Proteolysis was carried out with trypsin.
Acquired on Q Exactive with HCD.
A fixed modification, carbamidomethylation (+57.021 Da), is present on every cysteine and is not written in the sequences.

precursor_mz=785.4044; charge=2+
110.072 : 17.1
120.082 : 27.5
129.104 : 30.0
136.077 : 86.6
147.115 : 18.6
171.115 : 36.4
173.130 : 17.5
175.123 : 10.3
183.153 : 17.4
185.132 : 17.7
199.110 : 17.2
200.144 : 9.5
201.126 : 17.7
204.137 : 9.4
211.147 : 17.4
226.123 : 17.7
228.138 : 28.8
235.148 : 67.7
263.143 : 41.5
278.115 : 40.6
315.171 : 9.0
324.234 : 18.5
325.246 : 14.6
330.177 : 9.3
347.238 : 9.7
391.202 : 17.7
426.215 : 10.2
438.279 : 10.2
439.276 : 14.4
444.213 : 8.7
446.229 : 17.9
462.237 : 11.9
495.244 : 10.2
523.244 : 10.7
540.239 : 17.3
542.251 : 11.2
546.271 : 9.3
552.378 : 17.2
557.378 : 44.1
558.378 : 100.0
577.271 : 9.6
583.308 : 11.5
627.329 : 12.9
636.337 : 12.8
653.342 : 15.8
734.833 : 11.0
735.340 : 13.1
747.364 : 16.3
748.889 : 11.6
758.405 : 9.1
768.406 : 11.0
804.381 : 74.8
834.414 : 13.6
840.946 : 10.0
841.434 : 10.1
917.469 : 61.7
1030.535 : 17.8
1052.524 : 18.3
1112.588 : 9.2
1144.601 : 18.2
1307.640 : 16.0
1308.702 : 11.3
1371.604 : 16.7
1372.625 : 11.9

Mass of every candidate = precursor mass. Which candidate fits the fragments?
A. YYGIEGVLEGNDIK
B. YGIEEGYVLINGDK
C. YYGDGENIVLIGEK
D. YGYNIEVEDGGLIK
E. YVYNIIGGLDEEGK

Answer: E
Count the b and y ions that match: 1 for A, 1 for B, 1 for C, 1 for D and 10 for E.

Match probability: 99%
Explained peaks:
- y(1)-H2O, 129.104
- immonium Y, 136.077
- y(1), 147.115
- y(2), 204.137
- IGG internal, 228.138
- a(2), 235.148
- b(2), 263.143
- y(3)-H2O, 315.171
- YNI internal, 391.202
- b(3), 426.215
- y(4)-H2O, 444.213
- b(5), 653.342
- y(7), 747.364
- y(8), 804.381
- y(9), 917.469
- y(10), 1030.535
- y(11), 1144.601
- y(12), 1307.640